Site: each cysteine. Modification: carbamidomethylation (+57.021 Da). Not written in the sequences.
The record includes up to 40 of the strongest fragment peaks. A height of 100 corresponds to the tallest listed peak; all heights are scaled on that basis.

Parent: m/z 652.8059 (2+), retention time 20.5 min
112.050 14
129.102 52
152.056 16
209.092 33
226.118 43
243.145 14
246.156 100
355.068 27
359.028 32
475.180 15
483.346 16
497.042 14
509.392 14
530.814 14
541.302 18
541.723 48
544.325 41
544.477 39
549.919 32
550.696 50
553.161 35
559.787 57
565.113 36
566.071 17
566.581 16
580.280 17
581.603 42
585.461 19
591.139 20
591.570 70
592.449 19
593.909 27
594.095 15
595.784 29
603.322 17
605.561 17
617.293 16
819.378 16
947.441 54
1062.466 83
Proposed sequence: NKN[+0.9840]QEESIDAR - 0.99
Calculated monoisotopic mass: 1303.6004 Da; Intensity explained: 27%; Bond coverage: 5 of 10; Protein: Protein flightless-1 homolog (Flii, Q9JJ28); Protein positions: 457-467; Species: Mus musculus; Observed mass: 1303.597 Da
Fragment matches:
m/z 226.118: b2-NH3
m/z 243.145: b2
m/z 246.156: y2
m/z 595.784: y10++
m/z 819.378: y7
m/z 947.441: y8
m/z 1062.466: y9

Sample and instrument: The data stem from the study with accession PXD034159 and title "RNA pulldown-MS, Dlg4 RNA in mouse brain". The sample was obtained from Mus musculus. Experimental condition: material: brain lysate; extract: RNA pulldown eluate (biotin elution). Protein digestion was performed with trypsin. Instrument = Q Exactive HF.